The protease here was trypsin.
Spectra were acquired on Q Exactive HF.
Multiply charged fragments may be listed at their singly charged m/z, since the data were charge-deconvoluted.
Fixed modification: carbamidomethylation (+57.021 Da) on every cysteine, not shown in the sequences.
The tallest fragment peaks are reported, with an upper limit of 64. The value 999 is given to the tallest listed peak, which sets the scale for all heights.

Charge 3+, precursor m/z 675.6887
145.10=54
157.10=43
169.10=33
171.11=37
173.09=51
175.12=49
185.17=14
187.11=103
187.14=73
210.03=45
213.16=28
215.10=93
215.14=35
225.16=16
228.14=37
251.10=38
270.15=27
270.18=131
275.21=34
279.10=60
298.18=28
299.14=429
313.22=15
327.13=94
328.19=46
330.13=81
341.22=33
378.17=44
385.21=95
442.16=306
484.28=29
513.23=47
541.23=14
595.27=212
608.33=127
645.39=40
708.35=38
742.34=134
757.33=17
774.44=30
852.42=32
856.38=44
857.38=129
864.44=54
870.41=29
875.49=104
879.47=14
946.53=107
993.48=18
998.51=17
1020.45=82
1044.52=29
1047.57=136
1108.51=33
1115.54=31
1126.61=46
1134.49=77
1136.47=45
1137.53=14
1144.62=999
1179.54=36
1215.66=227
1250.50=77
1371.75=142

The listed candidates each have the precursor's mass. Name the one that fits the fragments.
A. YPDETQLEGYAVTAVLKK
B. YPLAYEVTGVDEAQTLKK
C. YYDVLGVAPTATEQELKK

Result: C, YYDVLGVAPTATEQELKK. Matched b and y ion counts: 1 for A, 1 for B and 13 for C.

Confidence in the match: 99%
Annotated peaks: y2 (275.21), y5 (645.39), y6 (774.44), y7 (875.49), y8 (946.53), y9 (1047.57), y10 (1144.62), y11 (1215.66), y11++ (608.33), y13 (1371.75), b2 (327.13), b3 (442.16), b4 (541.23), y10-H2O (1126.61), a2 (299.14), a4 (513.23), int TA-CO (145.10), int GV (157.10), int AP (169.10), int LG (171.11), int TA (173.09), int VL-CO (185.17), int DV-CO (187.11), int VL (213.16), int DV (215.10), int GVA (228.14), int YD-CO (251.10), int APT (270.15), int VLG (270.18), int YD (279.10), int DVL (328.19), int LGVA (341.22), int YDV (378.17), int DVLG (385.21)